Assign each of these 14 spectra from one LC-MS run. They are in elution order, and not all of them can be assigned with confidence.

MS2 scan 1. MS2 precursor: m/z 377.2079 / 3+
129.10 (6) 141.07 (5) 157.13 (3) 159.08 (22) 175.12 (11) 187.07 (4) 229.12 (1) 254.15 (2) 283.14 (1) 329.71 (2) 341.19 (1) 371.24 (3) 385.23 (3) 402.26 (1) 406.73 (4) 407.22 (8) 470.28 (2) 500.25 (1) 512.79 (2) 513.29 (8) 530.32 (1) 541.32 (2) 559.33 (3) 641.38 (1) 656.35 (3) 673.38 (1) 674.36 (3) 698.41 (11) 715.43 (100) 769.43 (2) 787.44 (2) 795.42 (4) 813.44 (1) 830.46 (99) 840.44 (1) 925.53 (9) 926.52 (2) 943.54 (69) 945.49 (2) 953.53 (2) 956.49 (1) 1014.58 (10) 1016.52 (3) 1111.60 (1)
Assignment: DAIDGKQARR
Certainty: high
Precursor error: +1.7 ppm
Cleavages seen: 8 of 9
Neutral mass: 1128.602 Da
Matched peaks: y6 at 715.43, y7 at 830.46, y8 at 943.54, a2 at 159.08, y6-NH3 at 698.41, y1 at 175.12, y9 at 1014.58, y8-H2O at 925.53, y7-NH3^2 at 407.22, y4-NH3 at 513.29, b2 at 187.07, y7-H2O^2 at 406.73, y3-NH3 at 385.23, y8-NH3 at 926.52, y5^2 at 329.71, y4 at 530.32, y7-NH3 at 813.44, y3 at 402.26, int ID at 229.12, y5-NH3 at 641.38

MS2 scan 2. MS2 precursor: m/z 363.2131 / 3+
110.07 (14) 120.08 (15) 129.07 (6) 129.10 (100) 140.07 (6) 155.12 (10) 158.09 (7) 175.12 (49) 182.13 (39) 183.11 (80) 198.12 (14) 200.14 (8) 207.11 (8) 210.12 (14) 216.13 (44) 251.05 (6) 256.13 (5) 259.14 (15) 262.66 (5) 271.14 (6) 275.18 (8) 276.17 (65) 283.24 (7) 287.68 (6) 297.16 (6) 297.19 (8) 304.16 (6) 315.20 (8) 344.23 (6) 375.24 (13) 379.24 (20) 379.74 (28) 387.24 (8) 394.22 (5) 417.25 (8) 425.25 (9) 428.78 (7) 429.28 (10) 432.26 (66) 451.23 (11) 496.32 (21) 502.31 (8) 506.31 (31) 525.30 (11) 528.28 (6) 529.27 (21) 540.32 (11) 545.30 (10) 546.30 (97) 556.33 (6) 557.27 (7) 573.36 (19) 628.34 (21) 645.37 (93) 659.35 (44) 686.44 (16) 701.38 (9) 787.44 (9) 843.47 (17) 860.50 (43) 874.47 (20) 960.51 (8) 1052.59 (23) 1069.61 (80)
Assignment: QVSKVNGVTR
Certainty: high
Precursor error: +2.7 ppm
Cleavages seen: 8 of 9
Neutral mass: 1086.617 Da
Matched peaks: y5 at 546.30, y6 at 645.37, y4 at 432.26, y2 at 276.17, y1 at 175.12, int SK at 216.13, y8 at 860.50, y5-NH3 at 529.27, y6-NH3 at 628.34, y8-NH3 at 843.47, y2-NH3 at 259.14, b2-H2O at 210.12, int SK-H2O at 198.12, y3 at 375.24, b5-NH3 at 525.30, b4-H2O at 425.25, y7^2 at 387.24, int VSK-H2O at 297.19, int VSK at 315.20, a2 at 200.14, y1-NH3 at 158.09, int VNG at 271.14, b3-H2O at 297.16, b5-H2O^2 at 262.66

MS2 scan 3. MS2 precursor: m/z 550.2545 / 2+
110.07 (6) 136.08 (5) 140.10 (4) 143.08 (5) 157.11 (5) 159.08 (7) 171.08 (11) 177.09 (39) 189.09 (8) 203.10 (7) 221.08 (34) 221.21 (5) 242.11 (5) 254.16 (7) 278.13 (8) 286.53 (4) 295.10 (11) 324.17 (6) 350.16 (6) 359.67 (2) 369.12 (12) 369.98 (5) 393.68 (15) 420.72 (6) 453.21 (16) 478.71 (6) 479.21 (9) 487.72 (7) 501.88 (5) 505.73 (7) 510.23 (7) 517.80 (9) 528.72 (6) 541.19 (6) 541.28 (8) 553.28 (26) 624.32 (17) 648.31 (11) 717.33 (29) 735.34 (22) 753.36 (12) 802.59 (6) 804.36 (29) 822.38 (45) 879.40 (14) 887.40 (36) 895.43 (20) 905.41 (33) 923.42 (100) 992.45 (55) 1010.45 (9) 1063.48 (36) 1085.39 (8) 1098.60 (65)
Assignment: RPGYSSSSTSA
Certainty: high
Precursor error: +0.3 ppm
Cleavages seen: 6 of 10
Neutral mass: 1098.494 Da
Matched peaks: b9 at 923.42, b10-H2O at 992.45, b8 at 822.38, y2 at 177.09, b9-H2O at 905.41, b8-H2O at 804.36, b7-H2O at 717.33, b7 at 735.34, a9 at 895.43, b9-H2O^2 at 453.21, b6 at 648.31, int ST-H2O at 171.08, b10 at 1010.45, int ST at 189.09, y3 at 278.13, b2 at 254.16, b10^2 at 505.73, y2-H2O at 159.08, imm. Y at 136.08

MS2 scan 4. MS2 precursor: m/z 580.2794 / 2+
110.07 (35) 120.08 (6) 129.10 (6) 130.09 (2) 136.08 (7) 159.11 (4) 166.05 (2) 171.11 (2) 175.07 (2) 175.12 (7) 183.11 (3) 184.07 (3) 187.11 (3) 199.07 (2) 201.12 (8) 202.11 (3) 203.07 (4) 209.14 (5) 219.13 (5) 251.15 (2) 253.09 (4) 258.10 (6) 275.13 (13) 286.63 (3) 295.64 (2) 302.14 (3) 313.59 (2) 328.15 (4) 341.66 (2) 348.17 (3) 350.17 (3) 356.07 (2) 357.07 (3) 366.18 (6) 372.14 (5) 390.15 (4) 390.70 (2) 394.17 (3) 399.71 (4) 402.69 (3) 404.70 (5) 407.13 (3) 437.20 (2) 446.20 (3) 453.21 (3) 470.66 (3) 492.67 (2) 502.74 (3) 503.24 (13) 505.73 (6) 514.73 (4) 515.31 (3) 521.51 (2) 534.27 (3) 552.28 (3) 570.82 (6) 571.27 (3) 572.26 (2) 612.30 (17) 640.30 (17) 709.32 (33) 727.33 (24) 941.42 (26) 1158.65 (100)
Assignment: HHDLHSVDSL
Certainty: high
Precursor error: +2.1 ppm
Cleavages seen: 7 of 9
Neutral mass: 1158.544 Da
Matched peaks: imm. H at 110.07, b6-H2O at 709.32, b8 at 941.42, b6 at 727.33, a5 at 612.30, b5 at 640.30, b2 at 275.13, b4 at 503.24, y2-H2O at 201.12, b9-H2O^2 at 505.73, int HDL at 366.18, y2 at 219.13, b7-H2O^2 at 404.70, b3-H2O at 372.14, b3 at 390.15, b9^2 at 514.73, int SV-CO at 159.11, int DS at 203.07, int HD at 253.09, precursor-H2O^2 at 571.27, int SV at 187.11, int DLHS at 453.21, int SVD at 302.14, y9-H2O^2 at 502.74, int LH at 251.15, int DS-CO at 175.07

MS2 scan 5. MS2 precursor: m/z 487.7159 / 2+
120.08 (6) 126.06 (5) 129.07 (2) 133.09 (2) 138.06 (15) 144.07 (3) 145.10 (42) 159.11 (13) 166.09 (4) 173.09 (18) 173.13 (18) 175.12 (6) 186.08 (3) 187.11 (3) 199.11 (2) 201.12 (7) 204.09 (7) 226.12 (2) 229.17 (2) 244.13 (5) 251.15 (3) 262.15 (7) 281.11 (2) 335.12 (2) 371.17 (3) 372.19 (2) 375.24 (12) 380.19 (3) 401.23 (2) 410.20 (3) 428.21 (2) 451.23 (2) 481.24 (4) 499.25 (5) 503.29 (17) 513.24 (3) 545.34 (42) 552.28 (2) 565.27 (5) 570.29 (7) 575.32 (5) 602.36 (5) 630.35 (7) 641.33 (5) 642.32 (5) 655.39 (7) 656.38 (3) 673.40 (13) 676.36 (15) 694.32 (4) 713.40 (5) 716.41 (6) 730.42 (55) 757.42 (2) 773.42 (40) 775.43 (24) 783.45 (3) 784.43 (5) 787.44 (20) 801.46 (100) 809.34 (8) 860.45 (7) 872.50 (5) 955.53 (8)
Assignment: LHEAGGEDF
Certainty: fairly high
Precursor error: +3.2 ppm
Cleavages seen: 6 of 8
Neutral mass: 973.417 Da
Matched peaks: b8 at 809.34, imm. F at 120.08, b6 at 565.27, y1 at 166.09, b7 at 694.32, b2 at 251.15, b3 at 380.19, b4^2 at 226.12, y2 at 281.11, b4 at 451.23

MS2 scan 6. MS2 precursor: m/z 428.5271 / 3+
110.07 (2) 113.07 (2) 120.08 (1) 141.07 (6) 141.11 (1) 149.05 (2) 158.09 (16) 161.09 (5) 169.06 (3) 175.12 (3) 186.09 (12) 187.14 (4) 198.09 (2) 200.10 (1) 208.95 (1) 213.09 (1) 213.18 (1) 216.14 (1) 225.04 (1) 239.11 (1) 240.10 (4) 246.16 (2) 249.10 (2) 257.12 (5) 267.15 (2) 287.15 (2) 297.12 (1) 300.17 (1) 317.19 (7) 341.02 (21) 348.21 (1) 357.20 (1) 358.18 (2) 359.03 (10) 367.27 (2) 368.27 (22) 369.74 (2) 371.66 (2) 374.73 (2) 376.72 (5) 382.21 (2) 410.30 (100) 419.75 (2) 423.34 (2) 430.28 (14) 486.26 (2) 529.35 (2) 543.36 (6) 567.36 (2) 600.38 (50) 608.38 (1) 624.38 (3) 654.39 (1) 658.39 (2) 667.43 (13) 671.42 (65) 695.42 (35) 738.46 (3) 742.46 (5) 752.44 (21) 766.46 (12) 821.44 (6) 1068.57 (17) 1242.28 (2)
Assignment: QHESSPDISHF
Certainty: low
Neutral mass: 1282.559 Da
Matched peaks: y6^2 at 358.18, b3^2 at 198.09, imm. H at 110.07, b2-NH3 at 249.10, imm. F at 120.08
Probable co-eluting peptide: NAAGLLAAR (2+, m/z 428.75): y1 at 175.12, b2 at 186.09, y2 at 246.16, b3 at 257.12, y3 at 317.19, y4 at 430.28, y5 at 543.36, y6 at 600.38, y7 at 671.42, y8 at 742.46

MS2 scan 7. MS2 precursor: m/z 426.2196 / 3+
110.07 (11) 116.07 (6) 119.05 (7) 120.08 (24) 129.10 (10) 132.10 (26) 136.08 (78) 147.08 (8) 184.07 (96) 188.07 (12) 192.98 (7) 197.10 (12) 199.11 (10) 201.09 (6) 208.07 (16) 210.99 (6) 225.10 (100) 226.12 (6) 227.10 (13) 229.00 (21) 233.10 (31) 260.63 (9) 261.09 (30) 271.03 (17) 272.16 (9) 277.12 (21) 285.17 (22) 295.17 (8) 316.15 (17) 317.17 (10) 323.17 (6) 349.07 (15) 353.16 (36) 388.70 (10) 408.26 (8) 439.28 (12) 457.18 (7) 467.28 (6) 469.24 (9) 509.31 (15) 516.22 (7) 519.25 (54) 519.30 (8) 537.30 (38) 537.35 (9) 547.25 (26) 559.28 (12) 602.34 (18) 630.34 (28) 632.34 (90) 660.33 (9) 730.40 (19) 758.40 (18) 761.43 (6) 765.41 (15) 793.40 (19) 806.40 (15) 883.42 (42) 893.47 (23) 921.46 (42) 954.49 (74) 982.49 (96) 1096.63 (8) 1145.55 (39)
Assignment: SHQYPGRGVYL
Certainty: high
Precursor error: +0.7 ppm
Cleavages seen: 6 of 10
Neutral mass: 1275.637 Da
Matched peaks: b2 at 225.10, b9 at 982.49, imm. Y at 136.08, a9 at 954.49, b8 at 883.42, b10 at 1145.55, b3 at 353.16, int PGRGVY at 630.34, y1 at 132.10, a2 at 197.10, imm. H at 110.07, y2 at 295.17, b4 at 516.22, y7 at 761.43, int PGRGV at 467.28

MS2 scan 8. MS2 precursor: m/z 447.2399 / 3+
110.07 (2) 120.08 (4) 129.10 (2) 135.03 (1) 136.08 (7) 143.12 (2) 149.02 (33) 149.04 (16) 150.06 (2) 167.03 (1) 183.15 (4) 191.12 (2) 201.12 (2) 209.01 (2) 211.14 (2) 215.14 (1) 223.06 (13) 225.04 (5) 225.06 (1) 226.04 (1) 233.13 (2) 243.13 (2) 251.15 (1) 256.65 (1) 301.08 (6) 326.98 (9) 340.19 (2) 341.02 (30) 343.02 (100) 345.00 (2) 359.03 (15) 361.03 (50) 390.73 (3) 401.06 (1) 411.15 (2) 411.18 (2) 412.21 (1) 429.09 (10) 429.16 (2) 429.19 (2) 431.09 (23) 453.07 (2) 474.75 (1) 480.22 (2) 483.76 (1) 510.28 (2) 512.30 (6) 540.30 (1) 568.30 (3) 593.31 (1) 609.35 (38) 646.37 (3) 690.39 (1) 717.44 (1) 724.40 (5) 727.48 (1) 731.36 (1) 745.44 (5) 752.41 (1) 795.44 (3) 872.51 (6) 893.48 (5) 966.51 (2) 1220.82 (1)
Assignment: YPIEIDPHRTV
Certainty: fairly high
Precursor error: +3.5 ppm
Cleavages seen: 4 of 10
Neutral mass: 1338.698 Da
Matched peaks: y5 at 609.35, imm. Y at 136.08, y4 at 512.30, y2-H2O at 201.12, imm. H at 110.07, a2 at 233.13, y8 at 966.51, b6 at 731.36, y4^2 at 256.65, y8-H2O^2 at 474.75, y9^2 at 540.30, y8^2 at 483.76

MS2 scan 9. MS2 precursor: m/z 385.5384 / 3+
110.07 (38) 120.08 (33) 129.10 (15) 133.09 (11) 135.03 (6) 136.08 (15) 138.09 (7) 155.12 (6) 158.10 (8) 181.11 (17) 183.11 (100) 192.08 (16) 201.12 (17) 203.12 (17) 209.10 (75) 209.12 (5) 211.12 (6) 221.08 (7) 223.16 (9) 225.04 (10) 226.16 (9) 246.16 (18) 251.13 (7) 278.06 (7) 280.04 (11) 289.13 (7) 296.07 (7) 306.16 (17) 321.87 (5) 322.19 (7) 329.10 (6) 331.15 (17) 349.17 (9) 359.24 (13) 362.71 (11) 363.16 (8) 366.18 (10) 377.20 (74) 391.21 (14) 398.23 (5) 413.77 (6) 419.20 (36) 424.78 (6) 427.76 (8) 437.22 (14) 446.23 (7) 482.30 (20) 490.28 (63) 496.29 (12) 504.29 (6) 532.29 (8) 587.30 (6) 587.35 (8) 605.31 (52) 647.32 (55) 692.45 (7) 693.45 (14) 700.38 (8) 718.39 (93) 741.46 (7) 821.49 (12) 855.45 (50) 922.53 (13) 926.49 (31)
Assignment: EVAHLDLARM
Certainty: high
Precursor error: +1.7 ppm
Cleavages seen: 7 of 9
Neutral mass: 1153.593 Da
Matched peaks: y6 at 718.39, int AH at 209.10, y3 at 377.20, y4 at 490.28, b6-H2O at 647.32, y5 at 605.31, y7 at 855.45, imm. H at 110.07, b4-H2O at 419.20, y8 at 926.49, int AH-CO at 181.11, a2 at 201.12, y2 at 306.16, b4 at 437.22, int HLD at 366.18, b5-H2O at 532.29, y6-H2O at 700.38, int AHL at 322.19, y2-NH3 at 289.13, y5-H2O at 587.30

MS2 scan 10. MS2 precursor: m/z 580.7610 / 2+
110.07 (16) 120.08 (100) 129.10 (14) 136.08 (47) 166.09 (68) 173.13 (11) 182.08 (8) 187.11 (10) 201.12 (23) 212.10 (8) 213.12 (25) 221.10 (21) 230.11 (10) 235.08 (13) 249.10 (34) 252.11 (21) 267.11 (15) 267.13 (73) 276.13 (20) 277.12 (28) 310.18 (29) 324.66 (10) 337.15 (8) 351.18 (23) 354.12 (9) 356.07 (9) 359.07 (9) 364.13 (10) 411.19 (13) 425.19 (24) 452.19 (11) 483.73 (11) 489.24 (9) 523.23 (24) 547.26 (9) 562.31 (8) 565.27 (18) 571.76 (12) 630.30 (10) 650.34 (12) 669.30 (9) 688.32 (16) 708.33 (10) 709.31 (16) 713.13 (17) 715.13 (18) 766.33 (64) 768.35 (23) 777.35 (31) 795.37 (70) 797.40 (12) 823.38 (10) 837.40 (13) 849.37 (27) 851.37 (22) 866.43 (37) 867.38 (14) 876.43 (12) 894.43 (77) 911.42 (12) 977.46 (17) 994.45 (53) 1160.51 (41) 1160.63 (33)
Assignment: NHVGDWGTQF
Certainty: high
Precursor error: +2.4 ppm
Cleavages seen: 7 of 9
Neutral mass: 1159.507 Da
Matched peaks: imm. F at 120.08, y1 at 166.09, b7 at 766.33, precursor at 1160.51, y2-NH3 at 277.12, b8-H2O at 849.37, b8-H2O^2 at 425.19, b5 at 523.23, b3 at 351.18, b2 at 252.11, y2-H2O at 276.13, imm. H at 110.07, b6 at 709.31, b8 at 867.38, b2-NH3 at 235.08, precursor-H2O^2 at 571.76
Probable co-eluting peptide: EHANLTEVTF (2+, m/z 580.78): b2 at 267.11, y2 at 267.13, b4 at 452.19, b5 at 565.27, b7 at 795.37, b8 at 894.43

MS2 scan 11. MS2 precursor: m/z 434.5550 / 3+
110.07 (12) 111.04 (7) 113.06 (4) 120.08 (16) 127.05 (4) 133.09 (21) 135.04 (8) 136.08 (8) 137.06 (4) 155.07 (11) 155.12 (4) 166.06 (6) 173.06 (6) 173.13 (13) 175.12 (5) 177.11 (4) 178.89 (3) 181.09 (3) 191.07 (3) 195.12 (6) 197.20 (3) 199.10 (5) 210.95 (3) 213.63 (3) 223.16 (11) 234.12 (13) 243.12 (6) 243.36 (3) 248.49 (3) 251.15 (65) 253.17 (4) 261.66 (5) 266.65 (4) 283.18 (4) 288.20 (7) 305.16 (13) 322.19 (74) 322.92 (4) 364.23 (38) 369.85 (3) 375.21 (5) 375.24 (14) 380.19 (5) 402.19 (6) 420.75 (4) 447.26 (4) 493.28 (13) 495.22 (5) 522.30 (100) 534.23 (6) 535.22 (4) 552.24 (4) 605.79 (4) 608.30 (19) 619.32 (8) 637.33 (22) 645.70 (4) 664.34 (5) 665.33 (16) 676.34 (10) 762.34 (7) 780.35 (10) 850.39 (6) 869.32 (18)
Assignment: LHIEDGDSIRF
Certainty: high
Precursor error: +1.5 ppm
Cleavages seen: 7 of 10
Neutral mass: 1300.643 Da
Matched peaks: y4 at 522.30, y2 at 322.19, b2 at 251.15, b3 at 364.23, y5 at 637.33, b5 at 608.30, b6 at 665.33, imm. F at 120.08, b4 at 493.28, y2-NH3 at 305.16, imm. H at 110.07, a2 at 223.16, b7 at 780.35, y6-H2O at 676.34, y5-H2O at 619.32, b7-H2O at 762.34, int DG at 173.06, y4^2 at 261.66, int HIE at 380.19

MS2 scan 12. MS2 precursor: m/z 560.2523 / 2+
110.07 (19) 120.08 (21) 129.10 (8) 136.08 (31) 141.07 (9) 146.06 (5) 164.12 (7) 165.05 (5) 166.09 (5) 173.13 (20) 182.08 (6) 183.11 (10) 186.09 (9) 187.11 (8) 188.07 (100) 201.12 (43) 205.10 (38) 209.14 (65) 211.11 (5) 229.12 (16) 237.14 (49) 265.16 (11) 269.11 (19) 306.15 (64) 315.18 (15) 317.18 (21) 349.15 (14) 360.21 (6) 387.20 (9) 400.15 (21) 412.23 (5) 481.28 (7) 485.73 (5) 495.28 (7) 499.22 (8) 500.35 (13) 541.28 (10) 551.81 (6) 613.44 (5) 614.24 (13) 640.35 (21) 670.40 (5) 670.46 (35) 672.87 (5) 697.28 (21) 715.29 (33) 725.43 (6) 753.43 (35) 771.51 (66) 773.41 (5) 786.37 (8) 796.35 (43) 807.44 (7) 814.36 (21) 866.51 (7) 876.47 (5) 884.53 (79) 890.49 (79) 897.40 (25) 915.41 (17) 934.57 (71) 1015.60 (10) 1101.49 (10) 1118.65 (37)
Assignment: MHMVDTVTW
Certainty: high
Precursor error: +1.0 ppm
Cleavages seen: 7 of 8
Neutral mass: 1118.490 Da
Matched peaks: y2 at 306.15, b7-H2O at 796.35, y1 at 205.10, b6 at 715.29, b8-H2O at 897.40, b6-H2O at 697.28, b3 at 400.15, b7 at 814.36, imm. H at 110.07, b2 at 269.11, b8 at 915.41, b5 at 614.24, y3-H2O at 387.20, b4 at 499.22, a7 at 786.37, y8-H2O^2 at 485.73

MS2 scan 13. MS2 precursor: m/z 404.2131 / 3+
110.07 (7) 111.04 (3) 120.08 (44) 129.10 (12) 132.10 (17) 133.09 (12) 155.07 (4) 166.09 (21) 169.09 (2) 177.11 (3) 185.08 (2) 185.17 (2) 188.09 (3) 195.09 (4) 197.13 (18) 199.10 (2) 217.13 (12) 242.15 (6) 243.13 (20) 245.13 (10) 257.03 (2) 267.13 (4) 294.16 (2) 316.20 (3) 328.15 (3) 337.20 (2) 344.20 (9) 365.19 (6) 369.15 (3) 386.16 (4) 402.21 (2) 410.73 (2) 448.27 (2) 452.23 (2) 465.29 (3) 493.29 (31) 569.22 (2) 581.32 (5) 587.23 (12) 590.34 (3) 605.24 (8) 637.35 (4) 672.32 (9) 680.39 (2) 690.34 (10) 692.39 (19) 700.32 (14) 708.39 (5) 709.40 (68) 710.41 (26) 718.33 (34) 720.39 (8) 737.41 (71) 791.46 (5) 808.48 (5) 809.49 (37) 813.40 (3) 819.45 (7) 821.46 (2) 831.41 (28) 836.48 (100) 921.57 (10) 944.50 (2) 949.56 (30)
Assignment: EHHSNILLTF
Certainty: high
Precursor error: +2.7 ppm
Cleavages seen: 5 of 9
Neutral mass: 1209.617 Da
Matched peaks: imm. F at 120.08, b6 at 718.33, b7 at 831.41, y1 at 166.09, b6-H2O at 700.32, b5-H2O at 587.23, a6 at 690.34, b5 at 605.24, imm. H at 110.07, y2 at 267.13, b3-H2O at 386.16, b7-H2O at 813.40, b8 at 944.50, int HSNI at 452.23
Probable co-eluting peptide: KAVGHPFVIQL (3+, m/z 403.58): y1 at 132.10, b5 at 493.29, b6 at 590.34, b7 at 737.41, b8 at 836.48, b9 at 949.56

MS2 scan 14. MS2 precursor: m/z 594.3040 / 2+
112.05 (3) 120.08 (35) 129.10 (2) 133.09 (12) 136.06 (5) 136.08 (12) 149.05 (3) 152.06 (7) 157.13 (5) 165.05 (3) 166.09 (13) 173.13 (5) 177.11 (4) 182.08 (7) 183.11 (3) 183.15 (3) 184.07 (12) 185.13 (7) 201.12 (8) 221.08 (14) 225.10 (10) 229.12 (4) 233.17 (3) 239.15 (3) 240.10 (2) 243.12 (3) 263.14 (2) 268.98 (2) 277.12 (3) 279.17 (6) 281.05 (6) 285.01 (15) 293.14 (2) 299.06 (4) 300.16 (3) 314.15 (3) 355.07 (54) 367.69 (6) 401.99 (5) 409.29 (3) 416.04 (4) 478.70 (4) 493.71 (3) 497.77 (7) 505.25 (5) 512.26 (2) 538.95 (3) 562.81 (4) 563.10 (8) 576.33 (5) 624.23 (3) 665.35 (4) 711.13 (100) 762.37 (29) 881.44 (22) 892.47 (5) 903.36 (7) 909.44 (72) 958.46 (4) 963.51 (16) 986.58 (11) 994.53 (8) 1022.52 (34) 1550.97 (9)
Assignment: SHARFYFLF
Certainty: high
Precursor error: +0.9 ppm
Cleavages seen: 6 of 8
Neutral mass: 1186.593 Da
Matched peaks: b7 at 909.44, imm. F at 120.08, b8 at 1022.52, b6 at 762.37, a7 at 881.44, y7 at 963.51, y1 at 166.09, imm. Y at 136.08, b2 at 225.10, a8 at 994.53, y2 at 279.17, y6 at 892.47, b5^2 at 300.16

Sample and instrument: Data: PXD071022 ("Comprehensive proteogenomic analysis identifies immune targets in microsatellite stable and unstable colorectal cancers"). The sample was sourced from Homo sapiens. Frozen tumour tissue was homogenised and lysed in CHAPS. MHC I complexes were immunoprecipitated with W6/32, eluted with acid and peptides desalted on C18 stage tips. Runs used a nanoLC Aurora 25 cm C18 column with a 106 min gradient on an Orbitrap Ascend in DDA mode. Experimental condition: material: primary tumor tissue (colon); clinical group: colorectal adenocarcinoma; extract: HLA class I peptides (W6/32 immunoprecipitation). No enzymatic digestion preceded the measurement of these peptides. Mass spectrometer: Orbitrap Ascend.